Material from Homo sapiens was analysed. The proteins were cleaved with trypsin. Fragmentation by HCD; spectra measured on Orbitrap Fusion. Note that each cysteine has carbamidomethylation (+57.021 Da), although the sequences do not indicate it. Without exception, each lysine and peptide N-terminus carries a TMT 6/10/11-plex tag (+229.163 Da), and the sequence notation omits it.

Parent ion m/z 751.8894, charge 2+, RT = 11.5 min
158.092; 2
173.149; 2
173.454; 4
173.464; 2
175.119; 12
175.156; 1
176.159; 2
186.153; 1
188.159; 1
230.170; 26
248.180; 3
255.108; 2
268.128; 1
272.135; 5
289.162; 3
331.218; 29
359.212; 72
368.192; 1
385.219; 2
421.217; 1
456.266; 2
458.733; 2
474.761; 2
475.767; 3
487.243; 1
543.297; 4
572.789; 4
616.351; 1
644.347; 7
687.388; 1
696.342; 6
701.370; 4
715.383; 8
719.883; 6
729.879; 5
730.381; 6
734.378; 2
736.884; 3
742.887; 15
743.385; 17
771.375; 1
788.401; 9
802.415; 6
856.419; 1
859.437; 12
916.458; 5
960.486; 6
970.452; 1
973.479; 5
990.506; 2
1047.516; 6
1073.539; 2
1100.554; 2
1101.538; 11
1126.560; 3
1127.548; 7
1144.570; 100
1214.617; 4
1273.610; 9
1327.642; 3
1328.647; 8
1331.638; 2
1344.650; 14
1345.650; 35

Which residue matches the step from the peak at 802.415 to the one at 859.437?
The gap amounts to 57.022; the matching residue is glycine (G) at residue mass 57.021.

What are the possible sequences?
1. EPSTASGGGQLNR, almost certain, 99%

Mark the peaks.
1144.570 (y12), 359.212 (b1), 331.218 (a1), 230.170 (tag ion), 743.385 (p-NH3++), 742.887 (p-H2O++), 175.119 (y1), 859.437 (b7), 1101.538 (b10), 788.401 (y8), 715.383 (b5), 1127.548 (y12-NH3), 644.347 (b4), 1047.516 (y11), 802.415 (b6), 960.486 (y10), 272.135 (y2-NH3), 916.458 (b8), 973.479 (b9), 701.370 (y7), 572.789 (y12++), 1214.617 (b11), 543.297 (b3), 1126.560 (y12-H2O), 289.162 (y2), 385.219 (y3-NH3), 1073.539 (a10), 456.266 (b2), 158.092 (y1-NH3), 616.351 (a4), 771.375 (y8-NH3), 687.388 (a5), 421.217 (y9-H2O++)

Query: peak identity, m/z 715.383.
The annotation at m/z 715.383 is b5, which stands for the first 5 residues (EPSTA), charge 1+.

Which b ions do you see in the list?
b1, b2, b3, b4, b5, b6, b7, b8, b9, b10 and b11.